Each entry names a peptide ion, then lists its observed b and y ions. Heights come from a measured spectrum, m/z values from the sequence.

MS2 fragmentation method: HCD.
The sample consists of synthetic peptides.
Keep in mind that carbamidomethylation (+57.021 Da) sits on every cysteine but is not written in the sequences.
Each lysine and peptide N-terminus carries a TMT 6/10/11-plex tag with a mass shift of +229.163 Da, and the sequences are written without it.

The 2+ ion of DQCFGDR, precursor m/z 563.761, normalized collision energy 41
(175.12, 999) y1
(633.29, 360) b3
(782.33, 330) y6
(345.20, 270) b1
(473.26, 200) b2
(952.40, 140) b6
(780.35, 70) b4
(837.38, 70) b5
(494.24, 60) y4
(347.17, 50) y3
(654.27, 50) y5

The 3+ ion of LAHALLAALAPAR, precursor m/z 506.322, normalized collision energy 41
(276.18, 999) b3++
(311.70, 509) b4++
(414.29, 330) b2
(368.24, 150) b5++
(551.35, 150) b3
(669.40, 150) y7
(598.37, 100) y6
(175.12, 90) y1
(622.39, 90) b4
(343.21, 80) y3
(527.33, 80) y5
(782.49, 70) y8
(343.25, 60) b1
(414.25, 50) y4
(424.78, 50) b6++
(552.36, 40) b9++
(735.47, 20) b5
(895.57, 20) y9
(460.30, 10) b7++

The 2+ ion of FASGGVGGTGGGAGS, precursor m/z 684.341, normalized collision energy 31
(748.42, 999) b6
(805.44, 500) b7
(649.35, 390) b5
(862.46, 350) b8
(963.51, 260) b9
(1134.57, 190) b12
(1020.53, 150) b10
(1077.55, 150) b11
(448.28, 130) b2
(163.07, 120) y2
(535.31, 110) b3
(592.33, 100) b4
(405.17, 90) y6
(620.26, 80) y9
(348.15, 70) y5
(1205.61, 70) b13
(377.24, 60) b1
(106.05, 50) y1
(234.11, 50) y3
(291.13, 30) y4

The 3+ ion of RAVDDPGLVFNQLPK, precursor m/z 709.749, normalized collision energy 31
(473.33, 999) y2
(393.72, 599) b5++
(786.43, 340) b5
(771.42, 320) b12++
(576.83, 270) b9++
(527.30, 210) b8++
(586.41, 150) y3
(707.39, 130) b11++
(827.96, 130) b13++
(650.37, 120) b10++
(975.58, 100) y6
(1053.59, 90) b8
(1152.66, 90) b9
(336.21, 80) b4++
(376.28, 80) y1
(671.40, 80) b4
(1341.81, 80) y10
(237.17, 70) y2++
(714.47, 70) y4
(470.76, 50) b7++
(940.50, 40) b7
(1299.73, 30) b10
(1074.65, 20) y7
(1413.77, 20) b11
(1541.83, 10) b12

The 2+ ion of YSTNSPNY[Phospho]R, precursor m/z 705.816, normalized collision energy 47
(175.12, 999) y1
(695.36, 679) b4
(393.23, 669) b1
(480.27, 480) b2
(629.24, 450) y4
(581.31, 440) b3
(782.39, 290) b5
(418.15, 190) y2
(716.28, 190) y5
(1018.40, 110) y8
(931.37, 70) y7
(830.32, 60) y6
(993.48, 50) b7

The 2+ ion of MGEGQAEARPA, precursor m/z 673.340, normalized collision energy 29
(580.29, 999) b9++
(414.25, 699) y4
(187.11, 260) y2
(932.43, 210) b7
(361.21, 180) b1
(547.27, 170) b3
(985.47, 90) y10
(799.41, 80) y8
(732.35, 60) b5
(803.39, 60) b6
(418.23, 40) b2
(628.82, 40) b10++
(343.21, 30) y3
(614.33, 30) y6
(543.29, 20) y5
(604.30, 20) b4
(928.45, 10) y9

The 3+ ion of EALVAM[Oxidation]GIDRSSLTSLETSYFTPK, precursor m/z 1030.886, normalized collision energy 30
(473.33, 999) y2
(574.38, 285) y3
(721.44, 257) y4
(973.53, 257) y15++
(1072.59, 257) y7
(1309.66, 200) b22++
(543.33, 171) b3
(642.40, 171) b4
(884.51, 171) y5
(359.21, 143) b1
(376.28, 143) y1
(971.54, 143) y6
(1104.07, 143) b19++
(430.25, 114) b2
(713.44, 114) b5
(1145.61, 114) b9
(1185.61, 114) b20++
(1201.63, 86) y8
(1259.14, 86) b21++
(1301.71, 86) b10
(651.36, 57) b10++
(945.51, 57) b16++
(1060.56, 57) b18++
(1116.09, 57) y18++
(1225.13, 57) y20++
(845.46, 29) b14++
(888.97, 29) b15++
(1274.66, 29) y21++

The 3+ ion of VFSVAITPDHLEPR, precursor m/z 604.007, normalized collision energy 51
(563.34, 999) b3
(272.17, 839) y2
(329.24, 539) b1
(476.31, 480) b2
(662.41, 370) b4
(175.12, 350) y1
(651.36, 200) y5
(733.44, 200) b5
(514.30, 120) y4
(326.18, 40) y5++
(401.21, 40) y3
(766.38, 30) y6
(863.44, 30) y7